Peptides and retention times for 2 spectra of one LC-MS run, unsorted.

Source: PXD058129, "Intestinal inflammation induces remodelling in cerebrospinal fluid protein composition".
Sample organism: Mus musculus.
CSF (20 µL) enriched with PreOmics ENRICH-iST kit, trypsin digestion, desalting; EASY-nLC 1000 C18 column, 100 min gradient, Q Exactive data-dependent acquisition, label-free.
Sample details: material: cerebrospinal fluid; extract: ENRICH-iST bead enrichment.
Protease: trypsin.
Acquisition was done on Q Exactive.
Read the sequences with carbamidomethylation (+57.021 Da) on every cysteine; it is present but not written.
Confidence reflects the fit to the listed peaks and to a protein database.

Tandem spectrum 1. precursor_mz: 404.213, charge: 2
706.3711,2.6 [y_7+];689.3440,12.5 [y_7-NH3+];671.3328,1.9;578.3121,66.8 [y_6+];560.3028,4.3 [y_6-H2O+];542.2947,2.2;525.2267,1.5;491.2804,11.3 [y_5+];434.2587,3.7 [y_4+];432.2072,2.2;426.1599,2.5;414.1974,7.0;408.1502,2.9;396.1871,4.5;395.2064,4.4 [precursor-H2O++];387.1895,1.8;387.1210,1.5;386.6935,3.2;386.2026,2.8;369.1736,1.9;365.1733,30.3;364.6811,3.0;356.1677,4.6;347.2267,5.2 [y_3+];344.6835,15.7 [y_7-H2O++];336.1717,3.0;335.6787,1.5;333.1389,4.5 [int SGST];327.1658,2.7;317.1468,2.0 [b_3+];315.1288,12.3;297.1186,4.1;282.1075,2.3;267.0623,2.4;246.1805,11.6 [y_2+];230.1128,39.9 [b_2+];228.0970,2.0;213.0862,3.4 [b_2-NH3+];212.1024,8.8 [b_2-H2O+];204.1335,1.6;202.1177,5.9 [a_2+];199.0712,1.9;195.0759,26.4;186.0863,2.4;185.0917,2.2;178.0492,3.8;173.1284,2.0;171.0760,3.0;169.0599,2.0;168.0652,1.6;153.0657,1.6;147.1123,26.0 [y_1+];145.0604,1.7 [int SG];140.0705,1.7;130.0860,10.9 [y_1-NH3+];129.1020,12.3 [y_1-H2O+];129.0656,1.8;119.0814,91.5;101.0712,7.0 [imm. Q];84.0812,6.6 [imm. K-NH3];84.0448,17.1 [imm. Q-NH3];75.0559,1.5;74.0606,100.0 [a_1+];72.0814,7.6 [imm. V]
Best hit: TQSGSTVK
Match probability: 99%
Could also be: none close
RT: 4.8 min

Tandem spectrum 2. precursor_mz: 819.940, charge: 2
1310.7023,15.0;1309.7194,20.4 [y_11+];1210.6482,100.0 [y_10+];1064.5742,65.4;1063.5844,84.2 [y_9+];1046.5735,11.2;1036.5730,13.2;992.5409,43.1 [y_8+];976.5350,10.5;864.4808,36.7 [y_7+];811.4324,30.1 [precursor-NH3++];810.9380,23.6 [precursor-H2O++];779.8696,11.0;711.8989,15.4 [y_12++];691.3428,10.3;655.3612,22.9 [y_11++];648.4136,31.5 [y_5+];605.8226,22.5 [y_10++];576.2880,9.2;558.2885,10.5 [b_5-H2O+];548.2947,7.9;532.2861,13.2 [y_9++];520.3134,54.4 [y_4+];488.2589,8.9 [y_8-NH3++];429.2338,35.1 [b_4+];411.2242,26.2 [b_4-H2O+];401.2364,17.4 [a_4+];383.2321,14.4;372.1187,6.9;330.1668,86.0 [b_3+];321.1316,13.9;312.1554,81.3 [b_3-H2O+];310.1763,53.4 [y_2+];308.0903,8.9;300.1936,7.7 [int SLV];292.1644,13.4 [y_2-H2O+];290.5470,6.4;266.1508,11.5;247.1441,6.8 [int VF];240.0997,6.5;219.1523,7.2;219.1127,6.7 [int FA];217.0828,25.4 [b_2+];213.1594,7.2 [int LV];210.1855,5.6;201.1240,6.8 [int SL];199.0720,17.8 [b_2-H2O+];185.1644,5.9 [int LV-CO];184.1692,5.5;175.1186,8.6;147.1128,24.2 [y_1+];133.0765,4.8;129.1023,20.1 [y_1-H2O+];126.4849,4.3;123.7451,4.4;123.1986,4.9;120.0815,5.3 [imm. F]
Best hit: ESLVFAQTDKPIYK
Match probability: 99%
Could also be: none close
RT: 43.7 min